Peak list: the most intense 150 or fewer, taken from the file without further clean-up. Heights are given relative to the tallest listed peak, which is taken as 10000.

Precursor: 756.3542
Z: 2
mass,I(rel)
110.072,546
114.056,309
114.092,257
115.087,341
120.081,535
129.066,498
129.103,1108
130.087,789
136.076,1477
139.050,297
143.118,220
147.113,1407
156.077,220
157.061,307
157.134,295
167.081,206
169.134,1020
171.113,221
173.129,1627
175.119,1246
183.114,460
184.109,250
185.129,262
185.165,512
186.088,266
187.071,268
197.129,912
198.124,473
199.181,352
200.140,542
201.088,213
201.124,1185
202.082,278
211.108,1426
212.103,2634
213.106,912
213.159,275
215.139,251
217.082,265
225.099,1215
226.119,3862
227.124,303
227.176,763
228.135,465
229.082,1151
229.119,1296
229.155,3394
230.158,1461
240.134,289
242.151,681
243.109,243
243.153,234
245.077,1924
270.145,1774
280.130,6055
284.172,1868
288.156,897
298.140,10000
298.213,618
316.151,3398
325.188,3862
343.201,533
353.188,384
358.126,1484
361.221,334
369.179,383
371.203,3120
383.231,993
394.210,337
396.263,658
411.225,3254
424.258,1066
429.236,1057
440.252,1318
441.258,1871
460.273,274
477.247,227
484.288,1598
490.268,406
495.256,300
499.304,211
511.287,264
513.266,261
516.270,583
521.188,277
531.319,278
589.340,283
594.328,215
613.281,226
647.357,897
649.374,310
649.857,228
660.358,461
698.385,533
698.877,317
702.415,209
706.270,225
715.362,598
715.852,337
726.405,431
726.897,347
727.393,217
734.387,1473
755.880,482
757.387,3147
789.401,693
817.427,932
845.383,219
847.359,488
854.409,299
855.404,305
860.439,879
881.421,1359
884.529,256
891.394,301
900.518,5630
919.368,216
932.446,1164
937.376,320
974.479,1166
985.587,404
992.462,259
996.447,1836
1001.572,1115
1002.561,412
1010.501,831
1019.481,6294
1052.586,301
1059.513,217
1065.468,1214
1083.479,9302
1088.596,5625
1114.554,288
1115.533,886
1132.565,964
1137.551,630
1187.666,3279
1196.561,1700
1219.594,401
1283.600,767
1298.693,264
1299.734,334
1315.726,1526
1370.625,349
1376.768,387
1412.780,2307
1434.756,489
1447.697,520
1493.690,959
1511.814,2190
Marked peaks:
- 147.113: y1 +K
- 284.172: y2 +H
- 371.203: y3 +S
- 484.288: y4 +L
- 647.357: y5 +Y
- 734.387: y6 +S
- 881.421: y7 +M(ox)
- 996.447: y8 +D
- 1083.479: y9 +S
- 1196.561: y10 +I
- 1283.600: y11 +S
- 1370.625: y12 +S
- 229.119: b2 +(fo)-IS
- 316.151: b3 +S
- 429.236: b4 +I
- 516.270: b5 +S
- 129.103: y1-H2O
- 130.087: y1-NH3
- 817.427: y7-CH4SO
- 932.446: y8-CH4SO
- 1019.481: y9-CH4SO
- 1065.468: y9-H2O
- 1132.565: y10-CH4SO
- 1219.594: y11-CH4SO
- 211.108: b2-H2O
- 298.140: b3-H2O
- 411.225: b4-H2O
- 613.281: b6-H2O
- 847.359: b8-H2O
- 114.092: a1
- 201.124: a2
- 288.156: a3
- 110.072: H immonium
- 136.076: Y immonium
Leading candidate: (fo)-ISSISDM(ox)SYLSHK (good)
PTMs: formylation on the N-terminus and oxidation on M7 | Chemical formula: C64H102N16O24S | Monoisotopic mass: 1510.6974 Da | Matched intensity: 40% | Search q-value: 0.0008 | Protein match: Biotin carboxylase (SMACR_09567, A0A8S8ZG96) | Organism: Sordaria macrospora | Precursor neutral mass: 1510.694 Da | Order taken from the database: none

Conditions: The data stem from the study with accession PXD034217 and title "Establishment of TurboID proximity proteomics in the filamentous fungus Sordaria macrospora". Sampled organism(s): Sordaria macrospora. Sample conditions: material: mycelium; medium: Sordaria Westergaard's medium with 50 nM biotin and 40 mg/L arginine; time: 4 days growth; treatment: biotin boost 10 µM, 30 min; extract: biotin affinity purification (Strep-Tactin). Proteins were subjected to digestion with trypsin. Measured on Q Exactive HF. Multiply charged fragments may be listed at their singly charged m/z, since the data were charge-deconvoluted.